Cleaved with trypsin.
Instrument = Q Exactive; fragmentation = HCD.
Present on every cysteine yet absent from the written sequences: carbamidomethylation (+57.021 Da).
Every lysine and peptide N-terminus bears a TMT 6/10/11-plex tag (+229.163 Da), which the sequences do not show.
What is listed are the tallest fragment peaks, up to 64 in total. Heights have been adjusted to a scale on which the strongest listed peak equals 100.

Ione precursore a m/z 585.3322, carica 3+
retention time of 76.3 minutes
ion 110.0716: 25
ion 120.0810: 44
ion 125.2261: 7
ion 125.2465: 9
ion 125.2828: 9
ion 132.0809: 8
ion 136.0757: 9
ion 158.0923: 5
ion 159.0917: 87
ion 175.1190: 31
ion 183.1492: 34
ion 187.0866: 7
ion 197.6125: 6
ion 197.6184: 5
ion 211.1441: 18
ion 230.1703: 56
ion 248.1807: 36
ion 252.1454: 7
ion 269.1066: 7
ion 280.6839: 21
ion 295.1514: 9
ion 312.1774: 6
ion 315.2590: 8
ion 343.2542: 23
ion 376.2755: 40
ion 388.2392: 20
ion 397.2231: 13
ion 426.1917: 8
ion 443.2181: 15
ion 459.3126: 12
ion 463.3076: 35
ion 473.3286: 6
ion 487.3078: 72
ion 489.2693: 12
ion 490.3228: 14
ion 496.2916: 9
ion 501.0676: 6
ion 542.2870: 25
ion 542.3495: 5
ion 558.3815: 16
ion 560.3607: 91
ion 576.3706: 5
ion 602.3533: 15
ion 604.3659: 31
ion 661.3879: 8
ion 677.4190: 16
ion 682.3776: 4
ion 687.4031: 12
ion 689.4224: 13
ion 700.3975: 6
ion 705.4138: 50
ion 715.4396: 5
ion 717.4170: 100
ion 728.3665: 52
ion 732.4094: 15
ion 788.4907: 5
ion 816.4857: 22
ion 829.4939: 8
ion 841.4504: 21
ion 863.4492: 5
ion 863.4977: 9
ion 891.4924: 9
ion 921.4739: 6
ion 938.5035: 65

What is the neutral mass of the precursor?
Applying (m/z − 1.00728) × 3 yields 1752.975 Da.

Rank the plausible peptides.
1. GTVVMVPLWVMHR - confident, 99%

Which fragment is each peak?
110.0716 (imm. H) | 158.0923 (y1-NH3) | 159.0917 (imm. W) | 175.1190 (y1) | 183.1492 (int PL-CO) | 211.1441 (int PL) | 230.1703 (whole tag) | 269.1066 (int MH) | 295.1514 (y2-NH3) | 312.1774 (y2) | 388.2392 (b2) | 397.2231 (int PLW) | 426.1917 (y3-NH3) | 443.2181 (y3) | 459.3126 (a3) | 487.3078 (b3) | 496.2916 (int VPLW) | 542.2870 (y4) | 689.4224 (a5) | 717.4170 (b5) | 728.3665 (y5) | 788.4907 (a6) | 816.4857 (b6) | 841.4504 (y6) | 921.4739 (y7-NH3) | 938.5035 (y7)

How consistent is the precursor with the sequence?
The mass error is +0.8 ppm, as the calculated m/z is 585.3318.

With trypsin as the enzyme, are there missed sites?
Missed sites: 0.